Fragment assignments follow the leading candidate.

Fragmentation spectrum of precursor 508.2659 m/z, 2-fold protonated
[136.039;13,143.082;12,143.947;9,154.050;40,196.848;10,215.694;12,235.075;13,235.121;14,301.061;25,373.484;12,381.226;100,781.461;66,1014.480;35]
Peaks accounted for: 381.23 y3, 781.46 y7, 235.08 b2
Potential peptides:
- SM[+15.9949]STVIPHK (very likely, 90%)
PTMs: oxidation on M2
Share of listed intensity explained: 50%
Bonds covered: 2 of 8
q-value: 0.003
Protein match: Calcium-transporting ATPase (LOC113498289, A0A7E5W0D9)
Precursor neutral mass: 1014.517 Da
Residues whose order the peaks leave open: S1-M2, S3-I6, P7-K9

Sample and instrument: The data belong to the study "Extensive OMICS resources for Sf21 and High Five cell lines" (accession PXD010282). The study covers Spodoptera frugiperda and Trichoplusia ni. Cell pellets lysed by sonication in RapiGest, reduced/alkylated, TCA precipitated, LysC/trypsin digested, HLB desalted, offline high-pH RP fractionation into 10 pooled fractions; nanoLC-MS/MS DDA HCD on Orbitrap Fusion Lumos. Sample details: strain: High Five; material: cells; extract: tryptic peptides, high pH reversed-phase prefractionated; method: MaxQuant Andromeda peak list, HCD FTMS. Digestion: trypsin. These are deconvoluted peaks, so an ion of higher charge, the precursor included, can appear at its 1+ m/z.